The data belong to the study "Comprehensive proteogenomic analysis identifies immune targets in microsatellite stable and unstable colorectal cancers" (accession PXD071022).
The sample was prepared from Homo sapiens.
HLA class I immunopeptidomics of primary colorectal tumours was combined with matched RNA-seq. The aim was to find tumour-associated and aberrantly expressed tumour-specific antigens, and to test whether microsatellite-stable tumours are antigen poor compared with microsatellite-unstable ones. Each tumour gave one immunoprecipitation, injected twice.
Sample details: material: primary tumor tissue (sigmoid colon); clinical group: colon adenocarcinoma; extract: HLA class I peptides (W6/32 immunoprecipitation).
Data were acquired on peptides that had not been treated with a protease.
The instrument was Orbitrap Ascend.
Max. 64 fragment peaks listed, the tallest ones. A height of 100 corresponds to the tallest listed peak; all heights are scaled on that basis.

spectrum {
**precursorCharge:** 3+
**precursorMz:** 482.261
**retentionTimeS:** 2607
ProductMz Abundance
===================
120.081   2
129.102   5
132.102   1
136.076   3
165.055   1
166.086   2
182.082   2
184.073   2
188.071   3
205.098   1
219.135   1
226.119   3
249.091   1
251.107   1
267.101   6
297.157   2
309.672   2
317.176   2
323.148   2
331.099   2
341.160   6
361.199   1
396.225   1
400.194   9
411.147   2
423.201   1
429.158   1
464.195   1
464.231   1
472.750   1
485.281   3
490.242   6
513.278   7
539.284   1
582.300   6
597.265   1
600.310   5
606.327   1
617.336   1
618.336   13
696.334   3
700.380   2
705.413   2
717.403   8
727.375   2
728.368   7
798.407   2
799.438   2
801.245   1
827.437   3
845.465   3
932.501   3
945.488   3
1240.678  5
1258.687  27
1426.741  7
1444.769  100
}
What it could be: {"RENISQVKERW": "99%"}
Modified residues: none | Formula: C62H101N21O19 | Explained intensity: 63% | Protein: Structural maintenance of chromosomes protein 5 (SMC5, Q8IY18) | Observed mass: 1443.761 Da | Order taken from the database: R1-N3
Matched peaks: 205.098 y1, 309.672 y4 2+, 361.199 y2, 400.194 b3, 485.281 a4, 490.242 y3, 513.278 b4, 582.300 b5-H2O, 600.310 b5, 618.336 y4, 700.380 y5-NH3, 717.403 y5, 728.368 b6, 799.438 a7, 827.437 b7, 845.465 y6, 932.501 y7, 1240.678 b10, 1444.769 parent